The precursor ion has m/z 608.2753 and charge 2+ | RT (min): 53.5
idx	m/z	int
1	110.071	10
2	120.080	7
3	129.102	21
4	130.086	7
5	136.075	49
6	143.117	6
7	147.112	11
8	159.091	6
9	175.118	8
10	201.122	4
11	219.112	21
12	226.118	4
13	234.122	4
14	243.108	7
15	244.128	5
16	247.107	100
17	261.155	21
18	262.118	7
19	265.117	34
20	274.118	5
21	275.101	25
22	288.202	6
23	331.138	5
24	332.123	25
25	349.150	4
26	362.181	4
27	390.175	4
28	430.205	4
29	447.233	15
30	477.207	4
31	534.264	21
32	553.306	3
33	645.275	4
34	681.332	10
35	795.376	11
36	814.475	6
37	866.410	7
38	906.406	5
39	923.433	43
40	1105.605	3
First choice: [Acetyl]-SYGANFSWNK (confidence 0.99)
Mods: acetylation on the N-terminus | Precursor error: +0.3 ppm | Share of listed intensity explained: 66% | Protein: NADH dehydrogenase [ubiquinone] iron-sulfur protein 4, mitochondrial (NDUFS4, O43181) | Species: Homo sapiens | Precursor neutral mass: 1214.536 Da | Order taken from the database: S1-Y2
Explained peaks:
* 120.080 = F immonium
* 129.102 = y1-H2O
* 130.086 = y1-NH3
* 136.075 = Y immonium
* 147.112 = y1
* 159.091 = W immonium
* 234.122 = int NF-CO
* 243.108 = int GAN
* 244.128 = y2-NH3
* 261.155 = y2
* 262.118 = int NF
* 265.117 = a2
* 274.118 = int SW
* 275.101 = b2-H2O
* 331.138 = int NFS-H2O
* 332.123 = b3-H2O
* 349.150 = int NFS
* 390.175 = int GANF
* 430.205 = y3-NH3
* 447.233 = y3
* 534.264 = y4
* 681.332 = y5
* 795.376 = y6
* 866.410 = y7
* 906.406 = y8-NH3
* 923.433 = y8

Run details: Biological source: Homo sapiens. Protease: trypsin. The peptide ions were fragmented by HCD.